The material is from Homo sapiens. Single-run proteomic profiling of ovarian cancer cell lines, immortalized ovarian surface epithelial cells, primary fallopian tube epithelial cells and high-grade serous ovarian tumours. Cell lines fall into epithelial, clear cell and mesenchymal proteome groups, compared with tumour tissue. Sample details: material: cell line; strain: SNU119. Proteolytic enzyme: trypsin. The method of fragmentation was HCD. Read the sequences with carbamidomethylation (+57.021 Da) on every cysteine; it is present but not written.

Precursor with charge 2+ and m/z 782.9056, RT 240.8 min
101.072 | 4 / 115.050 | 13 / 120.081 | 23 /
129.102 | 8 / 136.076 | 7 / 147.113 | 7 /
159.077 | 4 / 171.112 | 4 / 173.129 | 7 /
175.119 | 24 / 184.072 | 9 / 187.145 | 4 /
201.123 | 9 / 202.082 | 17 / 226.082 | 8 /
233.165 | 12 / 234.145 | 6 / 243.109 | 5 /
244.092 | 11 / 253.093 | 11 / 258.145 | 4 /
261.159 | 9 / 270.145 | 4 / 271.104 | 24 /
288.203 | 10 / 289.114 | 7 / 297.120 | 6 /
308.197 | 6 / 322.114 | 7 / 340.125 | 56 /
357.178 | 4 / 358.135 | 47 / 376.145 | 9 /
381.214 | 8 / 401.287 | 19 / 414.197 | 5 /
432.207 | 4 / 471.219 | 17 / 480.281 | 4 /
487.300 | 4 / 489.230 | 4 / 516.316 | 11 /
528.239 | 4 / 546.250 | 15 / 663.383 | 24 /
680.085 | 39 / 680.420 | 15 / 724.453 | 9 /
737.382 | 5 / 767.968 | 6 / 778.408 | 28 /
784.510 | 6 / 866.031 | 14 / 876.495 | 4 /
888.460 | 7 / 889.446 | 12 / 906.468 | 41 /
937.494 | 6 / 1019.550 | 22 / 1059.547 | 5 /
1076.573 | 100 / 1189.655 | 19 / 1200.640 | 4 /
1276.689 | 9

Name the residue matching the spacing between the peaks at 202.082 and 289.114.
It works out to 87.032, which fits serine (S) (residue mass 87.032).

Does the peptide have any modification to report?
Yes, namely carbamylation on the N-terminus.

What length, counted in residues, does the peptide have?
A total of 14 residues.

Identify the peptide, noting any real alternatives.
1. [Carbamyl]-ASSSLGLQDFDLLR | 99%

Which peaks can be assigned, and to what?
m/z 175.119: y1
m/z 288.203: y2
m/z 401.287: y3
m/z 516.316: y4
m/z 663.383: y5
m/z 778.408: y6
m/z 906.468: y7
m/z 1019.550: y8
m/z 1076.573: y9
m/z 1189.655: y10
m/z 1276.689: y11
m/z 115.050: b1
m/z 202.082: b2
m/z 289.114: b3
m/z 376.145: b4
m/z 489.230: b5
m/z 546.250: b6
m/z 888.460: y7-H2O
m/z 889.446: y7-NH3
m/z 1059.547: y9-NH3
m/z 184.072: b2-H2O
m/z 271.104: b3-H2O
m/z 358.135: b4-H2O
m/z 471.219: b5-H2O
m/z 528.239: b6-H2O
m/z 171.112: int LG
m/z 173.129: int SL-CO
m/z 201.123: int SL
m/z 244.092: int QD
m/z 258.145: int SLG
m/z 357.178: int LQD
m/z 414.197: int GLQD
m/z 101.072: Imm-Q
m/z 120.081: Imm-F